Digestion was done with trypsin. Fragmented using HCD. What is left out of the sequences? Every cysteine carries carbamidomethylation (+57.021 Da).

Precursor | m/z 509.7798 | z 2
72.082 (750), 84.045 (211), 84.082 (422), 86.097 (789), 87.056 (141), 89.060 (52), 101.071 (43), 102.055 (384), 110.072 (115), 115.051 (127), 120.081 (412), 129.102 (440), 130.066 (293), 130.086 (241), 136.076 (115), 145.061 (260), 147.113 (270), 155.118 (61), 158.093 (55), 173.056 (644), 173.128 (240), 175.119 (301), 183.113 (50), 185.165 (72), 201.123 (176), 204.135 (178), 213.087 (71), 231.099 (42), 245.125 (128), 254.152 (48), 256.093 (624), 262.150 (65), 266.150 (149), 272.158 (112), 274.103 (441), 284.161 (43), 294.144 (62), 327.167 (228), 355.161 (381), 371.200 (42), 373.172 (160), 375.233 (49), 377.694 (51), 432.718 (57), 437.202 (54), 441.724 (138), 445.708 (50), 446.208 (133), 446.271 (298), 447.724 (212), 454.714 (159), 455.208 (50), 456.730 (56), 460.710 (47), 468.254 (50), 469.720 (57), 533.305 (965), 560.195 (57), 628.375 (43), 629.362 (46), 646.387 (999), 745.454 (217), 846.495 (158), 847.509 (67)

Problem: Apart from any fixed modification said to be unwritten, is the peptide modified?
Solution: Yes, report carbamylation on the N-terminus.

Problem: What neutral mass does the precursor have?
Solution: That works out to 1017.545 Da: (m/z − 1.00728) × 2.

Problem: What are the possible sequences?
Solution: [Carbamyl]-ETVLSALSR - 99%

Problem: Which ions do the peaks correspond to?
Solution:
72.082,Imm-V
84.045,Imm-E-H2O
86.097,Imm-L/I
102.055,Imm-E
145.061,a1
158.093,y1-NH3
173.056,b1
173.128,TV-CO internal
175.119,y1
183.113,TV-H2O internal
201.123,TV internal
245.125,y2-NH3
254.152,LSA-H2O internal
256.093,b2-H2O
262.150,y2
272.158,LSA internal
274.103,b2
355.161,b3-H2O
373.172,b3
375.233,y3
446.271,y4
533.305,y5
628.375,y6-H2O
629.362,y6-NH3
646.387,y6
745.454,y7
846.495,y8

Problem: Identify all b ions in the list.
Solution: b1, b2 and b3.

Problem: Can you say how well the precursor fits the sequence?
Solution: The calculated m/z is 509.7800, so the error is -0.4 ppm.